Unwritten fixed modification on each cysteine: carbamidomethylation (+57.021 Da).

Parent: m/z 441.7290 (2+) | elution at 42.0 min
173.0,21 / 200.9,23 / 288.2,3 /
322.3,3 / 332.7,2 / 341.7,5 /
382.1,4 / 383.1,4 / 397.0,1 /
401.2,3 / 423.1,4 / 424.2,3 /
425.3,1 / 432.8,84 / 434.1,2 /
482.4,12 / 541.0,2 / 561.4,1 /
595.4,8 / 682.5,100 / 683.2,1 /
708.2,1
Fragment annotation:
322.3  y2+ +FR
482.4  y3+ +C
595.4  y4+ +L
682.5  y5+ +S
341.7  y5++
200.9  b2+ +SL
288.2  b3+ +S
401.2  b4+ +L
561.4  b5+ +C
173.0  a2+
432.8  parent-H2O++
Best match: SLSLCFR
Posterior probability: 0.99
Modifications: only the fixed ones
Mass error: +0.6 ppm
Backbone bonds with an ion: 4 of 6

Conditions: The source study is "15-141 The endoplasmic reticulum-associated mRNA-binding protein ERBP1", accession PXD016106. The specimen is from Trypanosoma brucei. The sample: material: bloodstream-form cells, affinity-purified protein complexes; extract: tandem affinity purification eluate. Enzyme used for proteolysis: trypsin. Instrument: LTQ Orbitrap, CID. Low-resolution MS/MS; allow 0.5 m/z on fragment masses.